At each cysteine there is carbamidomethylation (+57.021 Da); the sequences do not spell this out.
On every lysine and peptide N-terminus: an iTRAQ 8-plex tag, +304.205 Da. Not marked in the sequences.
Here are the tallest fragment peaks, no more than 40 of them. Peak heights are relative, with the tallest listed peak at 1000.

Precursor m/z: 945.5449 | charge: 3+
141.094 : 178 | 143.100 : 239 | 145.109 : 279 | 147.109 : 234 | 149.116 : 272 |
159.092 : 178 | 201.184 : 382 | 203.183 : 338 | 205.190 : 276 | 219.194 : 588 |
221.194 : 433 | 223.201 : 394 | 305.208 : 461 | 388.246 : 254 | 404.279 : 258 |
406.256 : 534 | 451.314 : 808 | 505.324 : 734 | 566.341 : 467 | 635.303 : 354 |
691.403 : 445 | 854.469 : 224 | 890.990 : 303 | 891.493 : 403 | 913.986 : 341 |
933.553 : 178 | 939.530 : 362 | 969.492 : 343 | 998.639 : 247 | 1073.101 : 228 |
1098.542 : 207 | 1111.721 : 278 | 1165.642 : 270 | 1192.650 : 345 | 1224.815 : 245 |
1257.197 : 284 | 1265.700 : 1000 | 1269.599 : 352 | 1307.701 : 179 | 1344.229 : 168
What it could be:
1) TVWYDENGVELLLKDK (high, 99%)
PTMs: only the fixed ones; Error: +4.8 ppm; Share of listed intensity explained: 47%; Bond coverage: 12 of 15; Organism: Phaeodactylum tricornutum
Fragment annotation: y1 451.31 | y2 566.34 | y3 998.64 | y4 1111.72 | y5 1224.82 | y11²⁺ 933.55 | y14²⁺ 1165.64 | b1 406.26 | b2 505.32 | b3 691.40 | b4 854.47 | b5 969.49 | b6 1098.54 | b8 1269.60 | b15²⁺ 1192.65 | precursor-H2O³⁺ 939.53 | W immonium 159.09 | cleaved tag 305.21

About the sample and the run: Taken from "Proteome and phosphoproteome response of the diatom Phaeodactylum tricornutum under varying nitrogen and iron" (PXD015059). Organism of origin: Phaeodactylum tricornutum. Recorded for this sample: material: cells. Proteins were proteolysed with trypsin. Instrument | LTQ Orbitrap Velos.